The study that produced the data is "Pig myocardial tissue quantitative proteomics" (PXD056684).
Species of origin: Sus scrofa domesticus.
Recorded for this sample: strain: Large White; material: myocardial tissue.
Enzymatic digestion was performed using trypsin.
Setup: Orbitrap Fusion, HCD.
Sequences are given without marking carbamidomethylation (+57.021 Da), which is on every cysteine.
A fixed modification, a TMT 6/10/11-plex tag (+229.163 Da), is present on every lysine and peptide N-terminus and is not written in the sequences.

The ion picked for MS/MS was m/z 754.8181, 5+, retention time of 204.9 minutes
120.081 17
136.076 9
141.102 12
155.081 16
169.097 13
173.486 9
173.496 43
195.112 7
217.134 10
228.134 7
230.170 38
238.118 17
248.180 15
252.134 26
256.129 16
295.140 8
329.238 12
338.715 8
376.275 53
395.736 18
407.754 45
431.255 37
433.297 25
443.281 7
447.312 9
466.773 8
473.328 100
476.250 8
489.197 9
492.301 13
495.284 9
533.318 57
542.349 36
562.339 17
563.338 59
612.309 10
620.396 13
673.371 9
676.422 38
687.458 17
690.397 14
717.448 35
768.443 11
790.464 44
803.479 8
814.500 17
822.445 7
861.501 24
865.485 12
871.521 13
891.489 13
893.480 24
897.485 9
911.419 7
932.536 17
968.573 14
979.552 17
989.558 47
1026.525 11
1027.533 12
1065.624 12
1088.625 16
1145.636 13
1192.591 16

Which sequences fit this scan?
VYAINAAGVGPASLPSDPATARDPIAPPGPPFPK
Chance of being right: 99%

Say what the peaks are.
120.081 → F immonium
136.076 → Y immonium
141.102 → int. PA-CO
155.081 → int. GP
169.097 → int. PA
195.112 → int. PP
228.134 → int. IN
230.170 → whole tag
238.118 → int. PAS-H2O
252.134 → int. PPG
256.129 → int. PAS
329.238 → b1
376.275 → y1
407.754 → y5 2+
473.328 → y2
492.301 → b2
533.318 → y8 2+
563.338 → b3
612.309 → int. PATARD
620.396 → y3
676.422 → b4
717.448 → y4
790.464 → b5
814.500 → y5
861.501 → b6
871.521 → y6
932.536 → b7
968.573 → y7
979.552 → y17 2+
989.558 → b8
1065.624 → y8
1088.625 → b9

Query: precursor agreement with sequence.
The calculated m/z is 754.8195, so the error is -1.8 ppm.